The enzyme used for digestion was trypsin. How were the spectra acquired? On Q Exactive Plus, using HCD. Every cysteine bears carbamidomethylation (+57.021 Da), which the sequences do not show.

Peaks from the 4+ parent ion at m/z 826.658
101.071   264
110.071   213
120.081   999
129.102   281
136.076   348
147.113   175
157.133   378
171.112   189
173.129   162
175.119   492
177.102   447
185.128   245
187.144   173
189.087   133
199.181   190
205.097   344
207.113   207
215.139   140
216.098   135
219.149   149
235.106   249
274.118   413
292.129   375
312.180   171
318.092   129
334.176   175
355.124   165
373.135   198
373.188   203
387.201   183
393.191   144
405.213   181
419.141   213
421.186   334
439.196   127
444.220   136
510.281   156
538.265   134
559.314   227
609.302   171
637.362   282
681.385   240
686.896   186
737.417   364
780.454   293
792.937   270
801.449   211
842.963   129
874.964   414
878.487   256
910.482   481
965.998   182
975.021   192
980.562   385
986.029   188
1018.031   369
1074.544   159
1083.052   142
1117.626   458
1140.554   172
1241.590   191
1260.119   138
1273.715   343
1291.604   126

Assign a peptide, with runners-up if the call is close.
GFSFVAITSDDESQAM[Oxidation]QTVGVHSIVQQLHR (high, 98%)

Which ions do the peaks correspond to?
imm F = 120.081, y_1 = 175.119, y_9 = 1117.626, a_2 = 177.102, y_15++ = 874.964, b_3-H2O = 274.118, y_8 = 980.562, internal AI-CO = 157.133, b_3 = 292.129, y_18++ = 1018.031, y_13++ = 737.417, b_2 = 205.097, y_11 = 1273.715, b_4-H2O = 421.186, y_6 = 780.454, y_11++ = 637.362, y_14-NH3++ = 792.937, imm Q = 101.071, internal FS = 235.106, internal AI = 185.128, y_5 = 681.385, y_9++ = 559.314, imm H = 110.071, internal TSDD = 419.141, y_14++ = 801.449, internal FS-CO = 207.113, internal VA = 171.112, y_18-CH4SO++ = 986.029, y_12++ = 686.896, y_17-NH3++ = 965.998, internal SFVA = 405.213, internal SFV = 334.176, internal IT-CO = 187.144, y_2 = 312.180, b_6 = 609.302, internal IT = 215.139, internal SQ = 216.098, b_5 = 538.265, internal TS = 189.087, internal SDD = 318.092, y_15-CH4SO++ = 842.963, b_4 = 439.196, y_23++ = 1291.604

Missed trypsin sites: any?
None.